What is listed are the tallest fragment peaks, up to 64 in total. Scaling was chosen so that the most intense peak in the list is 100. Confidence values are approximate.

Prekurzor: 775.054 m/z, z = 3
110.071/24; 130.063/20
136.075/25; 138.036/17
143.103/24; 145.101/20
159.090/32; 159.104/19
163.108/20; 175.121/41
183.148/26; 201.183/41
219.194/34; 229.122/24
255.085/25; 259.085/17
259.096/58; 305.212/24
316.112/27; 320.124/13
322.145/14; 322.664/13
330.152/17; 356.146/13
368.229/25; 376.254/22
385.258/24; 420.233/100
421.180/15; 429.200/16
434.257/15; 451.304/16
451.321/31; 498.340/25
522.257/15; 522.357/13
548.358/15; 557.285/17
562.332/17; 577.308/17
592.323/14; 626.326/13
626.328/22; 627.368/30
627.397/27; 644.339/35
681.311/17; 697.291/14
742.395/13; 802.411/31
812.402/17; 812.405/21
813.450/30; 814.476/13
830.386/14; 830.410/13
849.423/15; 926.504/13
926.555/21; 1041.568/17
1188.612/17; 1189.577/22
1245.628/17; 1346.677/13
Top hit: [iTRAQ8plex]-DHSWFTGFDIADELPIR
How sure: 0.99
Monoisotopic mass: 2322.1588 Da | Matched intensity: 41% | Cleavages seen: 12 of 16 | Protein's organism: Arachis hypogaea | Observed mass: 2322.140 Da
Fragment ions:
110.071/24 immonium H; 130.063/20 unassigned
136.075/25 unassigned; 138.036/17 unassigned
143.103/24 unassigned; 145.101/20 unassigned
159.090/32 immonium W; 159.104/19 unassigned
163.108/20 unassigned; 175.121/41 y1
183.148/26 unassigned; 201.183/41 unassigned
219.194/34 unassigned; 229.122/24 unassigned
255.085/25 unassigned; 259.085/17 unassigned
259.096/58 unassigned; 305.212/24 cleaved tag
316.112/27 ADE internal; 320.124/13 GFD internal
322.145/14 unassigned; 322.664/13 b3++
330.152/17 unassigned; 356.146/13 unassigned
368.229/25 y3-NH3; 376.254/22 unassigned
385.258/24 y3; 420.233/100 b1
421.180/15 unassigned; 429.200/16 IADE internal
434.257/15 unassigned; 451.304/16 unassigned
451.321/31 unassigned; 498.340/25 y4
522.257/15 unassigned; 522.357/13 unassigned
548.358/15 unassigned; 557.285/17 unassigned
562.332/17 unassigned; 577.308/17 unassigned
592.323/14 unassigned; 626.326/13 b3-H2O
626.328/22 unassigned; 627.368/30 unassigned
627.397/27 unassigned; 644.339/35 b3
681.311/17 unassigned; 697.291/14 unassigned
742.395/13 y6; 802.411/31 a4
812.402/17 b4-H2O; 812.405/21 unassigned
813.450/30 y7; 814.476/13 unassigned
830.386/14 unassigned; 830.410/13 b4
849.423/15 unassigned; 926.504/13 unassigned
926.555/21 unassigned; 1041.568/17 y9
1188.612/17 y10; 1189.577/22 unassigned
1245.628/17 y11; 1346.677/13 y12

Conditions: The sample originates from Arachis hypogaea. For digestion, trypsin was used. Instrument of acquisition: TripleTOF 5600.